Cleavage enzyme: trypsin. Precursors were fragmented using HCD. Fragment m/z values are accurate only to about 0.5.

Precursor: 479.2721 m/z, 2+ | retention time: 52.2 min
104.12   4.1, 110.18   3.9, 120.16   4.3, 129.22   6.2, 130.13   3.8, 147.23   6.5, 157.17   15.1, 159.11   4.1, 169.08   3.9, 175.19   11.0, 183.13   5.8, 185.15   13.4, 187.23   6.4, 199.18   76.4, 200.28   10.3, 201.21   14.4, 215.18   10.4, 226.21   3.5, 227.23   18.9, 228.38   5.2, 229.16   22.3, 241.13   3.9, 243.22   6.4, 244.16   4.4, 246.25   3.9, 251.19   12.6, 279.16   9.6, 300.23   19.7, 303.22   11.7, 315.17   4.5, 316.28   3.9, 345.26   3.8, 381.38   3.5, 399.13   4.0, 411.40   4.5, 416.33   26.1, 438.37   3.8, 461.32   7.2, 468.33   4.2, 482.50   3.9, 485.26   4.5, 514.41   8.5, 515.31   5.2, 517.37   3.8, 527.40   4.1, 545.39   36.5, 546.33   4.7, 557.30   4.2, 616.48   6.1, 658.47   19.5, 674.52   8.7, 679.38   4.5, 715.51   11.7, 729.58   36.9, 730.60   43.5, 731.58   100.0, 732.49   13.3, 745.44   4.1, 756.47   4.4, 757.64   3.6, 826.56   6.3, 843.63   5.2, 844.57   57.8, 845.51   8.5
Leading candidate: IDALEAAVR
ID confidence: 0.99
PTMs: none; Formula: C41H72N12O14; Calculated monoisotopic mass: 956.5291 Da; Precursor error: +0.6 ppm; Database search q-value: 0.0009; From protein: SLH family protein (DR_1124, Q9RVA5); Protein positions: 162-170; Organism: Deinococcus radiodurans; Precursor neutral mass: 956.530 Da; Order not fixed by the main ion series: A7-V8
Annotation: y1 175.19 | y3 345.26 | y4 416.33 | y5 545.39 | y6 658.47 | y7 729.58 | y8 844.57 | b2 229.16 | b3 300.23 | y1-H2O 157.17 | y5-H2O 527.40 | y8-H2O 826.56 | a2 201.21 | y5 isotope 546.33 | y8 isotope 845.51